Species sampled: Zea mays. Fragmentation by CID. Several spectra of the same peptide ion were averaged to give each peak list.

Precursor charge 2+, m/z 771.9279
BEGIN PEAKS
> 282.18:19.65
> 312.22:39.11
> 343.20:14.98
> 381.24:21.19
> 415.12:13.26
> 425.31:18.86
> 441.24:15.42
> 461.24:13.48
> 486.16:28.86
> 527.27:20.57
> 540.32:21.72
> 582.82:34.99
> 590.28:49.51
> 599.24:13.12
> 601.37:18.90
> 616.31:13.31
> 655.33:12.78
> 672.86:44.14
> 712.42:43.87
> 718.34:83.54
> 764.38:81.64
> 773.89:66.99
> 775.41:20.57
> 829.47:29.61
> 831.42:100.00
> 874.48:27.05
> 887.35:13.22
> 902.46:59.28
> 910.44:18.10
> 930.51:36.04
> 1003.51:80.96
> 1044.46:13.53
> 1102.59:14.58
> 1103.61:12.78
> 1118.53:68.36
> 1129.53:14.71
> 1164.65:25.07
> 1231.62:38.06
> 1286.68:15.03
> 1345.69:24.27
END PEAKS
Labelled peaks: 461.24 [y4+] | 590.28 [y5+ +E] | 718.34 [y6+ +Q] | 831.42 [y7+ +L] | 902.46 [y8+ +A] | 1003.51 [y9+ +T] | 1118.53 [y10+ +D] | 1231.62 [y11+ +L] | 616.31 [y11++] | 672.86 [y12++ +L] | 312.22 [b3+ +VVL] | 425.31 [b4+ +L] | 540.32 [b5+ +D] | 712.42 [b7+ +TA]
Leading candidate: VVLLDTALQETNAR - 0.99
Modified residues: none
Monoisotopic mass: 1541.8413 Da